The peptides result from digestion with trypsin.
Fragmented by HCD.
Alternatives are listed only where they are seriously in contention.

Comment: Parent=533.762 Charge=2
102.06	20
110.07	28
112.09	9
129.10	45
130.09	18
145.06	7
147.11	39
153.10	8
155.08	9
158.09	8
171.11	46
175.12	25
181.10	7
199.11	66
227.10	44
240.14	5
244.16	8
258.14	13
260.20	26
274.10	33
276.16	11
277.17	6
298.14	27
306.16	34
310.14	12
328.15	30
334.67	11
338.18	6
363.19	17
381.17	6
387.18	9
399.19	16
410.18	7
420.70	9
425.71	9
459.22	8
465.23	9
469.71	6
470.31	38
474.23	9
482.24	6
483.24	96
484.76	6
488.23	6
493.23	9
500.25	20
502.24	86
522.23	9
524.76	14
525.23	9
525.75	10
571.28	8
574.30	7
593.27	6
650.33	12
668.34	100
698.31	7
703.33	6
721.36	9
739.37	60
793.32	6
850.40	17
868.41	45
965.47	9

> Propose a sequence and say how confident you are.
TPEAPAHSEK
Reliability: 0.99
Other possibilities: nothing close

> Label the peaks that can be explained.
668.34: y6 | 483.24: y9^2 | 199.11: b2 | 739.37: y7 | 171.11: a2 | 868.41: y8 | 129.10: y1-18 | 227.10: PE internal | 147.11: y1 | 306.16: PAH internal | 328.15: b3 | 110.07: imm(H) | 298.14: PEA internal | 102.06: imm(E) | 500.25: y4 | 130.09: y1-17 | 363.19: y3 | 850.40: y8-18 | 399.19: b4 | 524.76: prec-18^2 | 258.14: y2-18 | 310.14: b3-18 | 650.33: y6-18 | 334.67: y6^2 | 276.16: y2 | 721.36: y7-18 | 965.47: y9 | 474.23: y9-18^2 | 522.23: PAHSE internal | 387.18: b8-18^2 | 425.71: y8-18^2 | 571.28: y5 | 181.10: b2-18 | 482.24: y4-18 | 381.17: b4-18 | 240.14: APA internal

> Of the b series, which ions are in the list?
b2, b3 and b4.